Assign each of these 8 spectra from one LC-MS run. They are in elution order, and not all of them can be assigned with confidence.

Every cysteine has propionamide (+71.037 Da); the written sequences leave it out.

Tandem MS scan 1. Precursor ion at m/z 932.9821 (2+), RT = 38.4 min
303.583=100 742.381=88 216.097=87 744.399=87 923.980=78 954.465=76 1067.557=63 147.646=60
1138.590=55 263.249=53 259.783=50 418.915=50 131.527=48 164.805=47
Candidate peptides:
1. TNVNGGAIALGH[Oxidation]PLAGSGSR | tentative
Measured neutral mass: 1863.950 Da
Peak identities:
216.097 → b2
744.399 → y8
923.980 → precursor-H2O^2
954.465 → y10
1067.557 → y11
1138.590 → y12

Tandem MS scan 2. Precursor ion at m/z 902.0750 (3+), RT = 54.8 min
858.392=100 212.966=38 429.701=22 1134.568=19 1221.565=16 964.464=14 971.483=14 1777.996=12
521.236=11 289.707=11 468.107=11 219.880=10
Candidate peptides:
1. KN[Deamidated]GNYCVLQM[Oxidation]DQSYIPDENEVR with an M+1 precursor | tentative
2. KNGN[Deamidated]YCVLQM[Oxidation]DQSYIPDENEVR with an M+1 precursor | speculative
Measured neutral mass: 2703.203 Da (M+1 peak)
Peak identities (first sequence):
429.701 → y7^2
858.392 → y7
964.464 → b8
971.483 → y8
1221.565 → y10

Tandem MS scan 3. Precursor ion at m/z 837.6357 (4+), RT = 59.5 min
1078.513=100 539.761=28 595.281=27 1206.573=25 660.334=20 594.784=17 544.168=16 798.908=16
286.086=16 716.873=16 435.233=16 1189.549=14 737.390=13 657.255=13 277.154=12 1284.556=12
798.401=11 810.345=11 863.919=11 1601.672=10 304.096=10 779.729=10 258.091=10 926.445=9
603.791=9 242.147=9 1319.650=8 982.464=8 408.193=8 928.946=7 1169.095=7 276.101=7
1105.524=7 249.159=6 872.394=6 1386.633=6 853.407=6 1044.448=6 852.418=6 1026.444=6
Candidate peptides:
1. ECEEIIRN[Deamidated]GGETSEMYLIQPEDSSKPYR with an M+2 precursor | good
Monoisotopic mass: 3344.5177 Da
Cleavages seen: 11 of 27
Measured neutral mass: 3346.514 Da (M+2 peak)
Order not fixed by the main ion series: E1-C2, E3-I6, R7-E14, P20-E21, S23-K25, P26-R28
Peak identities:
242.147 → internal IQ
249.159 → internal YL-CO
276.101 → a2
277.154 → internal YL
286.086 → b2-H2O
304.096 → b2
408.193 → internal MYL
435.233 → y3
539.761 → y9^2
544.168 → b4-H2O
594.784 → y10-H2O^2
595.281 → y10-NH3^2
603.791 → y10^2
657.255 → b5-H2O
660.334 → y11^2
716.873 → y12^2
737.390 → y6
798.401 → y13^2
798.908 → y13^2 isotope
810.345 → b14^2
852.418 → y7
853.407 → y22^3
863.919 → y14^2
926.445 → b7-H2O
1078.513 → y9
1189.549 → y10-NH3
1206.573 → y10
1284.556 → b11-H2O
1319.650 → y11
1601.672 → b14-H2O

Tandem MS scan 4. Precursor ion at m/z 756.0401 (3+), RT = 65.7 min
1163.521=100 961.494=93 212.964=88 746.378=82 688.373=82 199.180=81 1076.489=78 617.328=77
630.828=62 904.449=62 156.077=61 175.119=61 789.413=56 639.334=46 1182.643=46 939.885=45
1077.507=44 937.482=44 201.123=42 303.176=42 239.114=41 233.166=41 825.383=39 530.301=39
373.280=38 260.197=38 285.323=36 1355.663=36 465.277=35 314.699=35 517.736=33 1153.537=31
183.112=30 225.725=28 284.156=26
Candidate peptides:
1. AVTCIDLTTLSGDDTASNIQR with an M+1 precursor | good
Monoisotopic mass: 2264.0954 Da
Cleavages seen: 9 of 20
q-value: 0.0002
Measured neutral mass: 2265.098 Da (M+1 peak)
Order not fixed by the main ion series: A1-L10, G12-D13, N18-I19
Peak identities:
175.119 → y1
303.176 → y2
530.301 → y4
617.328 → y5
688.373 → y6
789.413 → y7
904.449 → y8
1076.489 → y10
1163.521 → y11

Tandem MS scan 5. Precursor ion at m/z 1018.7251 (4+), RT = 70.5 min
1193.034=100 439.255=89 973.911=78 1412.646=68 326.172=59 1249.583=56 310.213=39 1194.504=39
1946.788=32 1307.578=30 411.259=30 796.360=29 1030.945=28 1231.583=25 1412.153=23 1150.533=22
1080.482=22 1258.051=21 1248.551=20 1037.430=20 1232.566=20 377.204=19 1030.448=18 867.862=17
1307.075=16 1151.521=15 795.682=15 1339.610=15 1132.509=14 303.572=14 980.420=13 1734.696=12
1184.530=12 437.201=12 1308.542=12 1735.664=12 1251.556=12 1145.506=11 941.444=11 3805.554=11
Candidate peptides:
1. YASICQQN[Deamidated]GLVPIVEPEVIPDGSHDMEHCQYVTEK | fair
2. YASICQ[Deamidated]QNGLVPIVEPEVIPDGSHDMEHCQYVTEK | speculative
3. YASICQQ[Deamidated]NGLVPIVEPEVIPDGSHDMEHCQYVTEK | speculative
Measured neutral mass: 4070.871 Da
Peak identities (first sequence):
310.213 → internal LVP
326.172 → internal VEP
377.204 → y3
439.255 → internal PIVE
795.682 → y20^3
867.862 → y14^2
941.444 → y7
973.911 → y16^2
980.420 → b8
1030.448 → y17^2
1030.945 → y17^2 isotope
1037.430 → b9
1132.509 → b10-H2O
1150.533 → b10
1184.530 → y20-NH3^2
1193.034 → y20^2
1231.583 → b11-H2O
1232.566 → b32^3
1248.551 → y21-H2O^2
1249.583 → b11
1307.075 → y22^2
1307.578 → y22^2 isotope
1412.153 → y24^2
1412.646 → y24^2 isotope
1734.696 → y14
1946.788 → y16

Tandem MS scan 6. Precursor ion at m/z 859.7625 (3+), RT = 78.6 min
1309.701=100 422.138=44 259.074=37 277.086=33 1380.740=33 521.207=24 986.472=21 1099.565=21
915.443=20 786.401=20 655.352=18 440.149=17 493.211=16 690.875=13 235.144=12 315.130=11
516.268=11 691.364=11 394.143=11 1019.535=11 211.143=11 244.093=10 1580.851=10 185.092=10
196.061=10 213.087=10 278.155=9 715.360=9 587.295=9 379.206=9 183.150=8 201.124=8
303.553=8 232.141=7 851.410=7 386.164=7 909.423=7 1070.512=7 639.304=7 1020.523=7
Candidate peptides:
1. EM[Oxidation]YVAANEASIAPILAEAQAHFGR with an M+2 precursor | good
2. EM[Oxidation]YVAAN[Deamidated]EASIAPILAEAQAHFGR with an M+1 precursor | speculative
Monoisotopic mass: 2574.2537 Da
Cleavages seen: 13 of 23
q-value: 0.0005
Measured neutral mass: 2576.266 Da (M+2 peak)
Order not fixed by the main ion series: E1-M2, V4-A9, S10-I11, P13-I14, Q19-A20, G23-R24
Peak identities (first sequence):
183.150 → internal PI-CO
201.124 → internal SI
211.143 → internal PI
213.087 → b2-CH4SO
232.141 → y2
244.093 → internal NE
259.074 → b2-H2O
277.086 → b2
315.130 → internal ANE
379.206 → y3
386.164 → internal AANE
422.138 → b3-H2O
440.149 → b3
516.268 → y4
521.207 → b4-H2O
655.352 → y12^2
690.875 → y13^2
715.360 → y6
786.401 → y7
915.443 → y8
986.472 → y9
1099.565 → y10
1309.701 → y12
1380.740 → y13
1580.851 → y15

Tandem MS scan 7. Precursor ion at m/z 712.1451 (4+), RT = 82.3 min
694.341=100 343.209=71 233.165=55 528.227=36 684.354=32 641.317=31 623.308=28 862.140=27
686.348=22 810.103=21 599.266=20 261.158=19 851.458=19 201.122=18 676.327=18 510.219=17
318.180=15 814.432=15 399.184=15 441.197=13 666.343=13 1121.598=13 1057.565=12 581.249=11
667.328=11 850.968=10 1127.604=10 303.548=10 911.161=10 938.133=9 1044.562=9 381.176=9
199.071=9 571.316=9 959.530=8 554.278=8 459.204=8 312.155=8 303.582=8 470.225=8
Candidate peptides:
1. IFGVTTLDIVRANAFVAELKDLDPAR with an M+1 precursor | tentative
2. IFGVTTLDIVRAN[Deamidated]AFVAELKDLDPAR | speculative
Measured neutral mass: 2844.551 Da (M+1 peak)
Peak identities (first sequence):
233.165 → a2
261.158 → b2
318.180 → b3
343.209 → y3
441.197 → internal DLDP
571.316 → y5
686.348 → y6
810.103 → y22^3
814.432 → y7
850.968 → b16-NH3^2
862.140 → y24^3
911.161 → y25^3
959.530 → b18^2
1127.604 → y10

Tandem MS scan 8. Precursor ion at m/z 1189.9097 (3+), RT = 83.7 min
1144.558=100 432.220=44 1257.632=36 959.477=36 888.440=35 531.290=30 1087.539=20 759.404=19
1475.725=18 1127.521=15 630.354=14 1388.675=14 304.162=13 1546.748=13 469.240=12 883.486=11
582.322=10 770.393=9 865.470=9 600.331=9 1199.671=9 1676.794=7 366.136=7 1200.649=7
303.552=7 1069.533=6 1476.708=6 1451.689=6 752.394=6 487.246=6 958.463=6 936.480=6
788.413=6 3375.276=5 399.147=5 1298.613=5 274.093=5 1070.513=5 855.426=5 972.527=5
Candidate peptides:
1. ASGATVLSTLANLEGEETFEASMLGQAEEVVQER with an M+1 precursor | fair
2. ASGATVLSTLAN[Deamidated]LEGEETFEASMLGQAEEVVQER | speculative
Measured neutral mass: 3566.707 Da (M+1 peak)
Peak identities (first sequence):
304.162 → y2
432.220 → y3
469.240 → b6-H2O
487.246 → b6
531.290 → y4
582.322 → b7-H2O
600.331 → b7
630.354 → y5
759.404 → y6
770.393 → b9-H2O
788.413 → b9
883.486 → b10-H2O
888.440 → y7
959.477 → y8
972.527 → b11
1069.533 → b12-NH3
1070.513 → y9-NH3
1087.539 → y9
1127.521 → y10-NH3
1144.558 → y10
1199.671 → b13
1257.632 → y11
1388.675 → y12
1475.725 → y13
1546.748 → y14

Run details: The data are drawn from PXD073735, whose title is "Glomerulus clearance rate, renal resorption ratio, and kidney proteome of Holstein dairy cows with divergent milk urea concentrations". The sample was sourced from Bos taurus. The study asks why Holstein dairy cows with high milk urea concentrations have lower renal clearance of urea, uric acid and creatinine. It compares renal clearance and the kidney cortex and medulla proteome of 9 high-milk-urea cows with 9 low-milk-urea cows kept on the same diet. Sample conditions: strain: German Holstein; material: kidney cortex and medulla; medium: total mixed ration, 15% crude protein. enzyme=trypsin. The measurements were made on Q Exactive HF.